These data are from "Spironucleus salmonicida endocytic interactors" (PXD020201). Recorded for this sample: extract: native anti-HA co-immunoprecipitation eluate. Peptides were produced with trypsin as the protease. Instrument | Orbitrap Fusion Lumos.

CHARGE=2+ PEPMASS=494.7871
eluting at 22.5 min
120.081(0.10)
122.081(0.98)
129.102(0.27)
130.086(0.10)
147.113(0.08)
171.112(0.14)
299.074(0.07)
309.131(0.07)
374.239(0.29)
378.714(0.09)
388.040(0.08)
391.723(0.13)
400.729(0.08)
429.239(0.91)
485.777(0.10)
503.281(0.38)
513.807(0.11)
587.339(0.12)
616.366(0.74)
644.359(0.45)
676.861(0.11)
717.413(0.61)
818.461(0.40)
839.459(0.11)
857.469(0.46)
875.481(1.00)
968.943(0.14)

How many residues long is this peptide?
The peptide has 9 residues.

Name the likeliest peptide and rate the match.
{"LGTTLENLK": "confident"}

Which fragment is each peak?
y1 (147.11) | y3 (374.24) | y4 (503.28) | y5 (616.37) | y6 (717.41) | y7 (818.46) | y8 (875.48) | b2 (171.11) | y1-H2O (129.10) | y1-NH3 (130.09) | y7-H2O++ (400.73) | y8-H2O (857.47) | y8-H2O++ (429.24) | prec-H2O++ (485.78)

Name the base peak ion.
m/z 875.481 represents y8, namely the last 8 residues (GTTLENLK), charge 1+.

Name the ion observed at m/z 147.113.
The annotation at m/z 147.113 is y1, which stands for the last residue (K), charge 1+.